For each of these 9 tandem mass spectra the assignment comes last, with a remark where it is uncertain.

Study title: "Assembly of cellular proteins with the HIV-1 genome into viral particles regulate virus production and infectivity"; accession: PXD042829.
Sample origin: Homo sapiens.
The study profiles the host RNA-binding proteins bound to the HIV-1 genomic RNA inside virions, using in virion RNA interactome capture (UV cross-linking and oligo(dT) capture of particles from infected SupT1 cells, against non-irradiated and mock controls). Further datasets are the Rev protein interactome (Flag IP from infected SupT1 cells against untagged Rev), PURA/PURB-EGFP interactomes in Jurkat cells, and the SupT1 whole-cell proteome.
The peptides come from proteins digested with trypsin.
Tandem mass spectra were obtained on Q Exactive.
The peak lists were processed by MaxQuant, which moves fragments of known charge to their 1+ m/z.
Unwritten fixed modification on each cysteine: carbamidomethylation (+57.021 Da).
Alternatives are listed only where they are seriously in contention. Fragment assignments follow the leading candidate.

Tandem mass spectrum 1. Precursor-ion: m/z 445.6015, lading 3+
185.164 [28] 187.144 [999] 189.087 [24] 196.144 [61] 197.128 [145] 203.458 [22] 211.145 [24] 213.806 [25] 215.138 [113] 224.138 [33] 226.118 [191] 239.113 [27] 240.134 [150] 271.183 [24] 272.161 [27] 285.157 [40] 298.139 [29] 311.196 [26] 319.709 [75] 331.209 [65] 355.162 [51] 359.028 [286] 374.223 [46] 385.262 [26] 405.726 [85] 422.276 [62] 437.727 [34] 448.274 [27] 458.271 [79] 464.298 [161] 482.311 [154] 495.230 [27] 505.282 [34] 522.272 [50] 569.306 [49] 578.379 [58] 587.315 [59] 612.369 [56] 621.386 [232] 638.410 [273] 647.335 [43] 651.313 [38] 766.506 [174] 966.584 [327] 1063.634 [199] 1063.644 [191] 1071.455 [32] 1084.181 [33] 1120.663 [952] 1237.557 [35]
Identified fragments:
ion	m/z
y4(2+)	271.18
y5	638.41
y5(2+)	319.71
y6	766.51
y7(2+)	448.27
y8	966.58
y9	1063.63
y10	1120.66
y10(3+)	374.22
b2	215.14
b3	272.16
y5-NH3	621.39
y5-NH3(2+)	311.20
b2-H2O	197.13
a2	187.14
internal PL	211.15
internal GPA	226.12
internal PAE	298.14
internal GPAE	355.16
internal PPLR	464.30
Proposed sequence: TLGPAEKPPLRR 99%

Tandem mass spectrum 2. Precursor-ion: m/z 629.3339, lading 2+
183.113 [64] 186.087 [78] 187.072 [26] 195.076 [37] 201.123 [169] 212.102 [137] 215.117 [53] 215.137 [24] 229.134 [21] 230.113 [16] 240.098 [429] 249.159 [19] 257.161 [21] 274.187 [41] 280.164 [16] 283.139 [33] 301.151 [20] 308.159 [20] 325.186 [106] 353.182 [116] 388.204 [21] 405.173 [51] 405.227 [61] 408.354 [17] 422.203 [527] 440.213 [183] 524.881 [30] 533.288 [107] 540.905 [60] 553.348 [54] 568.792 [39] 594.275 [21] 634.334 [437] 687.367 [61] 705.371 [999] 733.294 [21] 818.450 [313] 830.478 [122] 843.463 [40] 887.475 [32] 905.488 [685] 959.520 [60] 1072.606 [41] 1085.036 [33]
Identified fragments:
ion	m/z
y2	274.19
y3	405.23
y4	533.29
y5	634.33
y6	705.37
y7	818.45
y8	905.49
b2	240.10
b3	353.18
b4	440.21
y2-NH3	257.16
y3-NH3	388.20
y8-H2O	887.48
b4-H2O	422.20
a2	212.10
a3	325.19
internal IS-H2O	183.11
internal IS	201.12
internal TQ	230.11
internal ATQ-H2O	283.14
internal ATQ	301.15
Proposed sequence: (-17.03)-QQISLATQMVR 99%

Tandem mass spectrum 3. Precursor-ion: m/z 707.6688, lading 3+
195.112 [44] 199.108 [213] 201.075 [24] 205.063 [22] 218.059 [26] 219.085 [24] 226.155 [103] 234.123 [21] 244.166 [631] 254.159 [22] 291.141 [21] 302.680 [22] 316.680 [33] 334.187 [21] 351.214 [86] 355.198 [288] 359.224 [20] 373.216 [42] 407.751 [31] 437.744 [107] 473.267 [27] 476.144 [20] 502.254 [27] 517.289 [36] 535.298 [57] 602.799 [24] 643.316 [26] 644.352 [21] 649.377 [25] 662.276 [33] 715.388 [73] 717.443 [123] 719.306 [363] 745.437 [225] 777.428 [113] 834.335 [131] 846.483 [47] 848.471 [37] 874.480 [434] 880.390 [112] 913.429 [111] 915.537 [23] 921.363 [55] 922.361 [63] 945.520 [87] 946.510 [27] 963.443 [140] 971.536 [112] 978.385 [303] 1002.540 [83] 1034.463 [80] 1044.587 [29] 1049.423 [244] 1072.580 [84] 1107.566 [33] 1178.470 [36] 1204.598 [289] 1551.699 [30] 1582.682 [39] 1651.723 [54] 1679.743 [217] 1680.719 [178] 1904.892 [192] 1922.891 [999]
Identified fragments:
ion	m/z
y2	244.17
y4	502.25
y5	662.28
y6	719.31
y7	834.34
y8	921.36
y9	978.39
y10	1049.42
y11	1178.47
y17(2+)	913.43
y18	1922.89
b2	199.11
b10	1072.58
y2-H2O	226.16
y3-H2O	355.20
y18-H2O	1904.89
b7-H2O	715.39
a10	1044.59
internal PP	195.11
internal GC	218.06
internal PR	254.16
internal PPR	351.21
internal GCEE	476.14
internal PPRPS	535.30
y8+i	922.36
Proposed sequence: TPPPRPSPLEAGSDGCEEPK 99%

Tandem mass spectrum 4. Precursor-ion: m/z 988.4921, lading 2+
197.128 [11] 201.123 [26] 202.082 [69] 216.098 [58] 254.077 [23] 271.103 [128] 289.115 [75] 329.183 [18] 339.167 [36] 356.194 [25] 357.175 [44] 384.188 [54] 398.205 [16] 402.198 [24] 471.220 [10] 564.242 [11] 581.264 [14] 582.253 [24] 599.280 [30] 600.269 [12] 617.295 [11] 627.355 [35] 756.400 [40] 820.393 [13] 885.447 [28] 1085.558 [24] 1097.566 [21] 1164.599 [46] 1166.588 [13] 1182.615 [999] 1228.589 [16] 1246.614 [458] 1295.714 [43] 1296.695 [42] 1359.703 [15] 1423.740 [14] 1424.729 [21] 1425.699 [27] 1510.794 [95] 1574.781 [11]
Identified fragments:
ion	m/z
y6	820.39
y10	1246.61
y11	1359.70
y13	1574.78
b2	202.08
b3	289.12
b4	402.20
b6	617.30
y5-CH4SO	627.36
y6-CH4SO	756.40
y7-CH4SO	885.45
y9-CH4SO	1085.56
y10-CH4SO	1182.62
y10-H2O	1228.59
y13-CH4SO	1510.79
b3-H2O	271.10
b4-H2O	384.19
b5-H2O	471.22
b6-H2O	599.28
b6-NH3	600.27
internal ISQ	329.18
Proposed sequence: SNSISQIPSLEEM(+15.99)QQLR 90%

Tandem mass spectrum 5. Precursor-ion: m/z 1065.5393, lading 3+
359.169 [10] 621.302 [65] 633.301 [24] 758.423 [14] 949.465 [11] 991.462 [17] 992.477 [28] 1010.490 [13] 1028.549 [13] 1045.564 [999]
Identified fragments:
ion	m/z
b9	1045.56
Proposed sequence: LWLLFSDAVTDLASHPGYYGNLVEESLGK 60%; other 40%

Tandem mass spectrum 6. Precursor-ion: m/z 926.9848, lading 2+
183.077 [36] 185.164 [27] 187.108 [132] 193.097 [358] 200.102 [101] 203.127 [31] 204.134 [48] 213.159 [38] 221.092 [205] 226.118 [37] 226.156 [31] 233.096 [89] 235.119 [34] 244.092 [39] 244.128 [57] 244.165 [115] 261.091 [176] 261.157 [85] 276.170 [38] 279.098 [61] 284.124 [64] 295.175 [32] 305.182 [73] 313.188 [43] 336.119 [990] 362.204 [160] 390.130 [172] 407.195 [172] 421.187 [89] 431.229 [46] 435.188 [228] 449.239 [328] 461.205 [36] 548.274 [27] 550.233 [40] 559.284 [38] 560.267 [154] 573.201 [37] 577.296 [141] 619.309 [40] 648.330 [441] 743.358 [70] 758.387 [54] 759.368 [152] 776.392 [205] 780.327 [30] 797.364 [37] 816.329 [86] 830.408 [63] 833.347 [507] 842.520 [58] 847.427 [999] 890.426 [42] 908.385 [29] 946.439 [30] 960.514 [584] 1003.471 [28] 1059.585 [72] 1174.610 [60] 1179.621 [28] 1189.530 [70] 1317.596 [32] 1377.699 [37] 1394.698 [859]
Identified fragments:
ion	m/z
y2	204.13
y3	305.18
y5	548.27
y9	960.51
b2	261.16
y2-NH3	187.11
Proposed sequence: LFMYGPLAGKVQDQTGK 90%

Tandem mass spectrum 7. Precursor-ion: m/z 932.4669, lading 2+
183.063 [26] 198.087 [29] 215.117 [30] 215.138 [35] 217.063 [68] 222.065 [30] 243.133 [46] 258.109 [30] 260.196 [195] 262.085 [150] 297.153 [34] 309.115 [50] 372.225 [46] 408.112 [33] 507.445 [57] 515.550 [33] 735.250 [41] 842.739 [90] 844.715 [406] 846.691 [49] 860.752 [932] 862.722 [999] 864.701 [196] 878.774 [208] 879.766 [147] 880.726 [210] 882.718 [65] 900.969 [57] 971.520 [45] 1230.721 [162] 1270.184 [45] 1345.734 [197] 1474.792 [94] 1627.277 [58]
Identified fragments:
ion	m/z
y2	260.20
y10	1230.72
y11	1345.73
y12	1474.79
b2	262.09
b2-CH4SO	198.09
Proposed sequence: M(+15.99)NQEDFQSRPILELK 90%

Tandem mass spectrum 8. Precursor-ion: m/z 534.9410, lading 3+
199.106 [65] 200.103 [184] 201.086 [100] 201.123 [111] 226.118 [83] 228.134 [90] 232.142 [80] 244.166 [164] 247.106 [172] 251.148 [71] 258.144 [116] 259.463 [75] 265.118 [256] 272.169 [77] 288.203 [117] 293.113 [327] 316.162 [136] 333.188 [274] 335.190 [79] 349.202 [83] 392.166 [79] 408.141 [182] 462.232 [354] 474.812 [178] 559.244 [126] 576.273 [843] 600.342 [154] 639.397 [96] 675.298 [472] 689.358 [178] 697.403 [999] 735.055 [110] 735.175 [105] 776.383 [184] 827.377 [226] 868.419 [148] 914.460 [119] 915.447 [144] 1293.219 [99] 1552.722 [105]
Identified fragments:
ion	m/z
y2	288.20
y6	689.36
y7	776.38
b2	201.09
b8	914.46
Proposed sequence: EALLDRESENASLR 90%

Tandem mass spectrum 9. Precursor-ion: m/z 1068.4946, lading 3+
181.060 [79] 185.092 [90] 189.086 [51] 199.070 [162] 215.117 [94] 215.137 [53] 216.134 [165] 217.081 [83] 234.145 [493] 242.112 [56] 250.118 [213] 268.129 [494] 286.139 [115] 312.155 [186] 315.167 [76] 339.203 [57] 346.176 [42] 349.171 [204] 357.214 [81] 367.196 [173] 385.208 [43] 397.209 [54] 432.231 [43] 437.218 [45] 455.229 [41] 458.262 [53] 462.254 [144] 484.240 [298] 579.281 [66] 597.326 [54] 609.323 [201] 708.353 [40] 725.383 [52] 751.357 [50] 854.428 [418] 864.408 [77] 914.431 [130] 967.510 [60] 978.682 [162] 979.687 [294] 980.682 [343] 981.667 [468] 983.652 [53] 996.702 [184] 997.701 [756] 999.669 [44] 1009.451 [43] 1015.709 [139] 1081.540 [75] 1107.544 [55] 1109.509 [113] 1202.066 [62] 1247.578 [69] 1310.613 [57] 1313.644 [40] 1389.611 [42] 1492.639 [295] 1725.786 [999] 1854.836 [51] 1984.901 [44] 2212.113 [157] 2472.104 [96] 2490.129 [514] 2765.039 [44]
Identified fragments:
ion	m/z
y2	234.15
y3	349.17
y4	462.25
y5	609.32
y8	914.43
y15	1725.79
y16	1854.84
y17(2+)	1009.45
y19(2+)	1109.51
y21(2+)	1202.07
y22	2490.13
b2	217.08
y2-H2O	216.13
y22-H2O	2472.10
b2-H2O	199.07
b3-H2O	312.16
b9-H2O	854.43
a2	189.09
internal PS	185.09
internal PST-H2O	268.13
internal PST	286.14
internal NSL	315.17
internal SLPS	385.21
Proposed sequence: ESLPSTVSANSLYEPEGERQDSSMFLDSK 90%